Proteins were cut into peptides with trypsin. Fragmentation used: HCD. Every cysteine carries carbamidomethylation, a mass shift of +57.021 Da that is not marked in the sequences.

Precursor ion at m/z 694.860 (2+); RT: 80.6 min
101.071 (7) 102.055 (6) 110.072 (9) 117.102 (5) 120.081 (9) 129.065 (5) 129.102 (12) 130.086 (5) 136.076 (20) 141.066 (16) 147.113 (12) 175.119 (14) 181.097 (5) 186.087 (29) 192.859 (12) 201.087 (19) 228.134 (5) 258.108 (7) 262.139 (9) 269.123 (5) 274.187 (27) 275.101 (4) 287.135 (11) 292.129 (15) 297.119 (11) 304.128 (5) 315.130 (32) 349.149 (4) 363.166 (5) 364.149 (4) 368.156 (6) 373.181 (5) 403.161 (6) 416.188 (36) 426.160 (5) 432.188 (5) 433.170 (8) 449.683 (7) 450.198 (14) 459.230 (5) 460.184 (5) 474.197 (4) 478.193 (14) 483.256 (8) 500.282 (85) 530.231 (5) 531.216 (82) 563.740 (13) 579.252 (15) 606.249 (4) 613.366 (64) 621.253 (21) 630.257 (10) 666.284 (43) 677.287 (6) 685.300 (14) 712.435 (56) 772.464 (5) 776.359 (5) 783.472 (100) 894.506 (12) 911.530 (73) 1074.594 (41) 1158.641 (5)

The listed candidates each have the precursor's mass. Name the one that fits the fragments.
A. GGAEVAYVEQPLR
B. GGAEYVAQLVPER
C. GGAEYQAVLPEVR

GGAEYQAVLPEVR, candidate C. Per candidate, the matched b and y ions number 4 for A, 9 for B and 14 for C.

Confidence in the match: near certain, 99%
Ion assignments:
y1: 175.119
y2: 274.187
y4: 500.282
y5: 613.366
y6: 712.435
y7: 783.472
y8: 911.530
y9: 1074.594
b3: 186.087
b4: 315.130
b5: 478.193
b6: 606.249
b7: 677.287
b8: 776.359
y4-NH3: 483.256
y8-NH3: 894.506
b4-H2O: 297.119
b5-H2O: 460.184
a4: 287.135
a5: 450.198
GA internal: 129.065
AE internal: 201.087
GAE internal: 258.108
YQ internal: 292.129
YQA internal: 363.166
AEY internal: 364.149
Imm-Q: 101.071
Imm-E: 102.055
Imm-Y: 136.076